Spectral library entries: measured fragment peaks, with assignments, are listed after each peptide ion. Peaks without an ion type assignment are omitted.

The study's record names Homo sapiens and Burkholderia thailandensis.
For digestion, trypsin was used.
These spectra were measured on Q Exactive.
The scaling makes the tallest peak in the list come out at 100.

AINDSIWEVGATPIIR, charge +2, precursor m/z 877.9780
157.13		22 = a2
175.12		13 = y1
185.13		25 = b2
299.17		13 = b3
483.22		24 = b5-H2O
498.34		33 = y4
501.23		30 = b5
599.39		31 = y5
670.43		17 = y6
727.45		88 = y7
826.52		50 = y8
955.55		56 = y9
1141.64		100 = y10
How sure: 99%

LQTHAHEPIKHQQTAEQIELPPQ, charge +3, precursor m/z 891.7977
147.08		7 = y1
195.11		3 = int(PP)
244.13		33 = y2
266.12		1 = int(HQ)
323.17		1 = y3-H2O
324.15		1 = y3-NH3
341.18		100 = y3
454.27		3 = y4
480.26		1 = b4
551.29		2 = b5
688.35		3 = b6
816.93		2 = b14-NH3 2+
817.40		7 = b7
925.47		3 = b16 2+
989.50		6 = b17 2+
1046.05		2 = b18 2+
1102.05		4 = b19-NH3 2+
1110.56		10 = b19 2+
1111.06		26 = b19 2+ isotope
1158.60		6 = b20-NH3 2+
1167.11		16 = b20 2+
1167.61		32 = b20 2+ isotope
How sure: 99%

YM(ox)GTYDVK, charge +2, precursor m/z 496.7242
129.10		40 = y1-H2O
130.09		17 = y1-NH3
136.08		100 = imm Y
141.07		5 = int(GT-H2O)
147.11		33 = y1
159.08		5 = int(GT)
228.17		6 = y2-H2O
246.18		53 = y2
247.11		18 = b2-CH4SO
279.10		3 = int(YD)
304.13		4 = b3-CH4SO
311.11		9 = b2
361.21		3 = y3
368.13		4 = b3
437.17		9 = int(GTYD)
464.72		9 = p-CH4SO 2+
524.28		5 = y4
625.32		4 = y5
664.33		6 = y6-H2O
682.34		53 = y6
829.38		14 = y7
How sure: 99%

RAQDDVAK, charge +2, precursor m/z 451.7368
112.09		4 = imm R-NH3
129.10		67 = y1-H2O
130.09		38 = y1-NH3
147.11		58 = y1
200.14		7 = y2-H2O
218.15		32 = y2
317.22		17 = y3
432.24		5 = y4
454.20		4 = b4-NH3
471.23		22 = b4
569.23		10 = b5-NH3
586.26		100 = b5
685.33		38 = b6
728.36		16 = a7
756.36		38 = b7
How sure: 98%